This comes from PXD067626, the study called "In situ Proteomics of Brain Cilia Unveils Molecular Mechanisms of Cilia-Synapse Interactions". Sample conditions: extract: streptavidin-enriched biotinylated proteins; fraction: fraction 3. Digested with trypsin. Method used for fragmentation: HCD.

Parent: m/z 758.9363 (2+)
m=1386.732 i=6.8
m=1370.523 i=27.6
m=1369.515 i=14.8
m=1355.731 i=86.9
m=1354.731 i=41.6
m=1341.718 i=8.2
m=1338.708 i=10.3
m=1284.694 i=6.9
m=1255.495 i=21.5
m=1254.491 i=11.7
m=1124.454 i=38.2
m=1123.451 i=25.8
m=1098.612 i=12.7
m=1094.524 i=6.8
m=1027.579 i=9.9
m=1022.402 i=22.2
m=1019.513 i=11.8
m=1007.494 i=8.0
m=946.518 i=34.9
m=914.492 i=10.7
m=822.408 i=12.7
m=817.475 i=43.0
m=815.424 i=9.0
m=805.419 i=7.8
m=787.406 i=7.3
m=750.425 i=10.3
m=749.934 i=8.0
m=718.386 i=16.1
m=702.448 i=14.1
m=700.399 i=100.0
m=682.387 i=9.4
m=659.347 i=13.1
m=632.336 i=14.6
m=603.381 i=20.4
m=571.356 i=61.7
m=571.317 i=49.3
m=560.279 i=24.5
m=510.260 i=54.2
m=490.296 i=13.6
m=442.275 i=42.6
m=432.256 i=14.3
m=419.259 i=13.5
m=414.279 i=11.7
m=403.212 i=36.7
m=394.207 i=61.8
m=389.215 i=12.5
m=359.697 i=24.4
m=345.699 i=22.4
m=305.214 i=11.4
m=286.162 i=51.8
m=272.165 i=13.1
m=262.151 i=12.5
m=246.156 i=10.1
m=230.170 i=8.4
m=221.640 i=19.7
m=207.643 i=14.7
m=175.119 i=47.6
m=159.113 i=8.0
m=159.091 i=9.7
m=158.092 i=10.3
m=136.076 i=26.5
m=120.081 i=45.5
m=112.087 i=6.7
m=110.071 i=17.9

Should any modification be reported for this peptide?
Yes, record a TMTpro tag on the N-terminus.

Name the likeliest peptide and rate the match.
(+304.21)-NALVDEPVSIR (confidence 0.99)

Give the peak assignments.
175.12 -> y1, 571.36 -> y5, 700.40 -> y6, 815.42 -> y7, 914.49 -> y8, 1027.58 -> y9, 1098.61 -> y10, 419.26 -> b1, 490.30 -> b2, 603.38 -> b3, 702.45 -> b4, 817.48 -> b5, 946.52 -> b6, 158.09 -> y1-NH3, 682.39 -> y6-H2O, 749.93 -> p-H2O^2, 750.43 -> p-NH3^2, 112.09 -> imm(R-NH3), 305.21 -> tag ion

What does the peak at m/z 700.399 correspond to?
The annotation at m/z 700.399 is y6, which stands for the last 6 residues (EPVSIR), charge 1+.